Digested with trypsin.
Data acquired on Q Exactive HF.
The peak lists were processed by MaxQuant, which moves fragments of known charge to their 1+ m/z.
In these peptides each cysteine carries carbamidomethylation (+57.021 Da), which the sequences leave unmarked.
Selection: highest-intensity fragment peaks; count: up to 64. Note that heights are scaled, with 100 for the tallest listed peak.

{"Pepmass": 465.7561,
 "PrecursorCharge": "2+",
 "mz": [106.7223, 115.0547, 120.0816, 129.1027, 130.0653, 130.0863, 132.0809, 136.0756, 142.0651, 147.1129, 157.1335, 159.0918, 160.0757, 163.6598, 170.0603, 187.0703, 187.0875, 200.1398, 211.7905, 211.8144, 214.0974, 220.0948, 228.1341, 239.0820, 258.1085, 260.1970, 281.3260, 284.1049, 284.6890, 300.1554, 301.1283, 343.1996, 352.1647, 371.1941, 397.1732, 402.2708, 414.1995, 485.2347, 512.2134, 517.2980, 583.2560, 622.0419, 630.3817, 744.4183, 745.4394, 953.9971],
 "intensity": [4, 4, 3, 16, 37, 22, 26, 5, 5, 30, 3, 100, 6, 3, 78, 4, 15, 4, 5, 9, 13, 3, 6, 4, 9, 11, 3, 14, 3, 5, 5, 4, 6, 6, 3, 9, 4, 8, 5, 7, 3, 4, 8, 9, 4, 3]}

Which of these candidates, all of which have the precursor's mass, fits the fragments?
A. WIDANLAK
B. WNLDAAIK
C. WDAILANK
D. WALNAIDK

B, sequence WNLDAAIK. Count of matched b and y ions: 2 for A, 7 for B, 2 for C and 2 for D.

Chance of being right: 99%
Labelled peaks: 159.0918 imm(W); 147.1129 y1; 130.0863 y1-NH3; 129.1027 y1-H2O; 284.1049 b2-NH3; 260.1970 y2; 258.1085 DAA internal; 402.2708 y4; 744.4183 y7; 630.3817 y6; 517.2980 y5; 228.1341 NL internal; 371.1941 LDAA internal; 300.1554 LDA internal; 301.1283 b2; 512.2134 b4-NH3; 200.1398 NL-CO internal; 187.0703 DA internal; 414.1995 NLDA internal; 583.2560 b5-NH3